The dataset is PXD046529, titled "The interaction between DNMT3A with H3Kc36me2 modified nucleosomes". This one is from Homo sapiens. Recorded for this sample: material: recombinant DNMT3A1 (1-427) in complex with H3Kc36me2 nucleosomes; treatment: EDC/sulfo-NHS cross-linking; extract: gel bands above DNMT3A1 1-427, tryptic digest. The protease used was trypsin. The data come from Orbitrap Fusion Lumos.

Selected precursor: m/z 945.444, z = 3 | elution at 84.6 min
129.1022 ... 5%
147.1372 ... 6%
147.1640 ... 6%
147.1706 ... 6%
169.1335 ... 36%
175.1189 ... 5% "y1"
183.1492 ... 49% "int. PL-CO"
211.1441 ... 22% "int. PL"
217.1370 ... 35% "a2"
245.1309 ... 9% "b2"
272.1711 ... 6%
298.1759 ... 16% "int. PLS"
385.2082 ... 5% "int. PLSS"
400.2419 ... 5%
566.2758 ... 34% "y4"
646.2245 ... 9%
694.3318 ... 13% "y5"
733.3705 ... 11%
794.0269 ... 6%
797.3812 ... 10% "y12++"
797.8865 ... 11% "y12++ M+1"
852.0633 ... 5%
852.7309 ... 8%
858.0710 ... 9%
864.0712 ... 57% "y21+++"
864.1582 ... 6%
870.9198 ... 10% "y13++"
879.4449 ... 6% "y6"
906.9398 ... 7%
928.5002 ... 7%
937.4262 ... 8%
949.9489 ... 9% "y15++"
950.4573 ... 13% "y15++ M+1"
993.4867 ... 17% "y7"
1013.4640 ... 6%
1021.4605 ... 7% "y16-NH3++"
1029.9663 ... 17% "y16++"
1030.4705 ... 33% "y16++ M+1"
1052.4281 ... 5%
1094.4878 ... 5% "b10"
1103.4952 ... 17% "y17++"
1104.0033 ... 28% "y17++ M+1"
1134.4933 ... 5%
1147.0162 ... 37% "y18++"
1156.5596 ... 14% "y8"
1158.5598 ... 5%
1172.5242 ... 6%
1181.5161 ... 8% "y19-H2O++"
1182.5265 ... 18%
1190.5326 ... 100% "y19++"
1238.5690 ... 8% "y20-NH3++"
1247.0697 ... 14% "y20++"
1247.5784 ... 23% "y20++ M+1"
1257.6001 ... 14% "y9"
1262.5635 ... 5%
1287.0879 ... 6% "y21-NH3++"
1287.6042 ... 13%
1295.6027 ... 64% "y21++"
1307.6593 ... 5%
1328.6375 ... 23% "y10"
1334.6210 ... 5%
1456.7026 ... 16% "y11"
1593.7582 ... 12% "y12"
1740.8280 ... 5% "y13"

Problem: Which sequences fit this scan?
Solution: LMPLSSFC(+57.02)SAFHQATYNK(+57.02)QPMYR
Match probability: 90%